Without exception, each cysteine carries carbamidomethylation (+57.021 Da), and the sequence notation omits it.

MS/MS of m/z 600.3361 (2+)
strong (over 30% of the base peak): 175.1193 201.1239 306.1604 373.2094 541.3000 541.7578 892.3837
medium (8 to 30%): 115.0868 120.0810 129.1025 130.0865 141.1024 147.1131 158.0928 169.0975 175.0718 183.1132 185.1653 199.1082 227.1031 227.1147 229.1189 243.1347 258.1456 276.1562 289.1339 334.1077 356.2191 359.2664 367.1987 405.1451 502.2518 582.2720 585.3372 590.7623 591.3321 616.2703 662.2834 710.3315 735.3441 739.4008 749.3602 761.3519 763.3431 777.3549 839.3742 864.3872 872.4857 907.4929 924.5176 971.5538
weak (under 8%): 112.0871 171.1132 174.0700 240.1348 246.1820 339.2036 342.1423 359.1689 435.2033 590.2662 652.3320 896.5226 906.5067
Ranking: {"EVVTRLPEEK": "almost certain, 99%"}
Formula: C52H90N14O18; Monoisotopic mass: 1198.6558 Da; Mass error: +1.6 ppm; Intensity explained: 24%; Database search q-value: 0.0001; From protein: UDP-N-acetylmuramate--L-alanine ligase (murC, Q8RDQ2); Position in protein: 223-232; Protein's organism: Fusobacterium nucleatum
Assigned peaks: 147.11: y1, 276.16: y2, 502.25: y4, 872.49: y7, 971.55: y8, 229.12: b2, 585.34: b5, 924.52: b8, 129.10: y1-H2O, 130.09: y1-NH3, 258.15: y2-H2O, 906.51: b8-H2O, 907.49: b8-NH3, 201.12: a2, 896.52: a8, 591.33: precursor-H2O²⁺, 112.09: immonium R-NH3
Likely also present: DSREQFEMR (2+), giving 175.12: y1, 306.16: y2, 359.17: b3, 435.20: y3, 582.27: y4, 616.27: b5, 710.33: y5, 763.34: b6, 839.37: y6, 892.38: b7

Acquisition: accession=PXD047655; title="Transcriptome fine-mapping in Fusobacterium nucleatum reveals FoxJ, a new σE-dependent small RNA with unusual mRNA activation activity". The sample derives from Fusobacterium nucleatum subsp. nucleatum ATCC 23726. The sample: strain: ATCC 23726; material: cells; genome: NZ_CP028109.1. The peptides result from digestion with trypsin. Acquisition details: instrument Orbitrap Fusion, fragmentation HCD.